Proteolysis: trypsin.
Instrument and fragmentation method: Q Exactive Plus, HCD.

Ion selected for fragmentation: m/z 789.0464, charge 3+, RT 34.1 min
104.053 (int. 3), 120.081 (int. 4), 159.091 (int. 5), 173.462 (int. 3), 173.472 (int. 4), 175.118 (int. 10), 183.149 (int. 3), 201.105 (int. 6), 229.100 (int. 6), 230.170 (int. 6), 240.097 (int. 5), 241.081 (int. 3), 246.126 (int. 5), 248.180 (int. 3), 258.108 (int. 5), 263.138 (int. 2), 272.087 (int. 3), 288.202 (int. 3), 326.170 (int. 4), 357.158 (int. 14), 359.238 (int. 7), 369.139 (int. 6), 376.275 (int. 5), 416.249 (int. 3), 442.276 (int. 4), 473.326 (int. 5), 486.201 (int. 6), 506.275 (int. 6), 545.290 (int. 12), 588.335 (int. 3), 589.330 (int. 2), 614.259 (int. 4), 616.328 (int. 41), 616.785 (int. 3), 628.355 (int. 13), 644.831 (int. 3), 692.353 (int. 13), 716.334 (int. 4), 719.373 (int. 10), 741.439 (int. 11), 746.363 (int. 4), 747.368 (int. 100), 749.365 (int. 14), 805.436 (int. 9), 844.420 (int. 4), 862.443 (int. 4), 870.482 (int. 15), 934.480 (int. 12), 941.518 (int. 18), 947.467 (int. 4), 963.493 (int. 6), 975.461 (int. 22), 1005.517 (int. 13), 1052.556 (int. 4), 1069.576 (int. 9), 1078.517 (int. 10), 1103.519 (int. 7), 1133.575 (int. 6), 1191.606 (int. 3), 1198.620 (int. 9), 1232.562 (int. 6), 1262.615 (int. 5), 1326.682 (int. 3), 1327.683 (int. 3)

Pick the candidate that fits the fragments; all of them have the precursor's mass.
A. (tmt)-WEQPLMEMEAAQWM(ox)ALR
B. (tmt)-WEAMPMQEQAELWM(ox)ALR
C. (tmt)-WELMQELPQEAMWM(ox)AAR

B fits best. The number of matched b and y ions is 8 for A, 18 for B and 4 for C.

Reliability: 99%
Labelled peaks:
m/z 175.118: y1
m/z 288.202: y2
m/z 359.238: y3
m/z 506.275: y4
m/z 692.353: y5
m/z 805.436: y6
m/z 934.480: y7
m/z 1005.517: y8
m/z 1133.575: y9
m/z 1262.615: y10
m/z 416.249: b1
m/z 545.290: b2
m/z 616.328: b3
m/z 747.368: b4
m/z 844.420: b5
m/z 975.461: b6
m/z 1103.519: b7
m/z 1232.562: b8
m/z 442.276: y4-CH4SO
m/z 628.355: y5-CH4SO
m/z 741.439: y6-CH4SO
m/z 870.482: y7-CH4SO
m/z 941.518: y8-CH4SO
m/z 1069.576: y9-CH4SO
m/z 1198.620: y10-CH4SO
m/z 1326.682: y11-CH4SO
m/z 588.335: a3
m/z 719.373: a4
m/z 947.467: a6
m/z 201.105: internal MP-CO
m/z 229.100: internal MP
m/z 240.097: internal QE-H2O
m/z 258.108: internal QE
m/z 357.158: internal PMQ
m/z 486.201: internal PMQE
m/z 614.259: internal PMQEQ
m/z 104.053: immonium M
m/z 159.091: immonium W
m/z 230.170: tag ion
m/z 1327.683: y11-CH4SO iso1